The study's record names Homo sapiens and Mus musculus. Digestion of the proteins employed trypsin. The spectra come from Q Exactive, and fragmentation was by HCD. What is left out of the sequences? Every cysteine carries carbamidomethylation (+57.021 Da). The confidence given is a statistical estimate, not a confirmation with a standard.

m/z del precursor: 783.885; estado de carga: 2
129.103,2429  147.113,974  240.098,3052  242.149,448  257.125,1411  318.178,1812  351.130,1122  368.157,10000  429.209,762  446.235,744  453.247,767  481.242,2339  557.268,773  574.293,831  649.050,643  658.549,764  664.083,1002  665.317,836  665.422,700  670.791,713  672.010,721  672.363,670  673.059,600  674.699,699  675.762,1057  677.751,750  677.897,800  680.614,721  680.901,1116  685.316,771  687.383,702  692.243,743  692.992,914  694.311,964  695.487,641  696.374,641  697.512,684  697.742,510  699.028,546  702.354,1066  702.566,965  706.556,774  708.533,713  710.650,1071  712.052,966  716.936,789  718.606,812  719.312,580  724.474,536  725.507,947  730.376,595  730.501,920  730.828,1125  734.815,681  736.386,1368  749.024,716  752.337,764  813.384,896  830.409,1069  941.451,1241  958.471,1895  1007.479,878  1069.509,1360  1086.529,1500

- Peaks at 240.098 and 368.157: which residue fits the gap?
  Between the peaks lies a gap of 128.059, matching glutamine (Q), for which the residue mass is 128.059.

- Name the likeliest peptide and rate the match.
  * [-17.0265]-QQQLQQQQQQGNK - 99%

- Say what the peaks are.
  129.10 y1-18; 147.11 y1; 240.10 b2; 242.15 int. QL; 257.13 int. QQ; 318.18 y3; 351.13 b3-17; 368.16 b3; 429.21 y4-17; 446.24 y4; 453.25 a4; 481.24 b4; 557.27 y5-17; 574.29 y5; 702.35 y6; 813.38 y7-17; 830.41 y7; 941.45 y8-17; 958.47 y8; 1069.51 y9-17; 1086.53 y9

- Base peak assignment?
  Peak m/z 368.157 -> b3: the first 3 residues (QQQ), charge 1+.

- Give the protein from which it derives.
  Microtubule cross-linking factor 3 (MTCL3, Q5TF21, Homo sapiens), residues 72 to 84; number of other genes with the same peptide: 1.

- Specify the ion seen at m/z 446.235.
  m/z 446.235 corresponds to y4, i.e. the last 4 residues (QGNK), charge 1+.

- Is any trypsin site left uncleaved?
  No missed sites.